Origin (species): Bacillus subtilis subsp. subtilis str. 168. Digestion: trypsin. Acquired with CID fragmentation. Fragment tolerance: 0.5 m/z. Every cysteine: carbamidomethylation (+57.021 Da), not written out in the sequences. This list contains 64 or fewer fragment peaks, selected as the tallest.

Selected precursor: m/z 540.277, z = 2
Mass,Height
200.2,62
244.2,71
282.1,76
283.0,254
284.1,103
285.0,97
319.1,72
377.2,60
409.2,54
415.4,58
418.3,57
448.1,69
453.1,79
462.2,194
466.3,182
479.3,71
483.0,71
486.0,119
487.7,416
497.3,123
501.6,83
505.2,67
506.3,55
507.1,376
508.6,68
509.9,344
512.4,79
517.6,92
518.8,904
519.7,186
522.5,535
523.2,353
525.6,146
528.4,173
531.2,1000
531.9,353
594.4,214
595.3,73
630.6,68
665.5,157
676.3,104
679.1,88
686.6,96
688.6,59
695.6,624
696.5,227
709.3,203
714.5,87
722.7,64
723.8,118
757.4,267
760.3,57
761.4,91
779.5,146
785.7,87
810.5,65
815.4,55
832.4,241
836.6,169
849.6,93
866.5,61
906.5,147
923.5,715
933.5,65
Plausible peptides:
1. (carb)-ISGNAQFATK, probability 0.85
Elemental formula: C46H74N14O16
Monoisotopic mass: 1078.5407 Da
Bonds covered: 9 of 9
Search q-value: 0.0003
Organism: Bacillus subtilis
Neutral mass: 1078.539 Da
Residues the ladder does not order: none
Ion assignments: 466.3 [y4+], 594.4 [y5+ +Q], 665.5 [y6+ +A], 779.5 [y7+ +N], 836.6 [y8+ +G], 923.5 [y9+ +S], 244.2 [b2+ +(carb)-IS], 415.4 [b4+ +GN], 761.4 [b7+ +AQF], 832.4 [b8+ +A], 933.5 [b9+ +T], 906.5 [y9-NH3+], 815.4 [b8-NH3+], 531.2 [precursor-H2O++], 595.3 [y5+ M+1]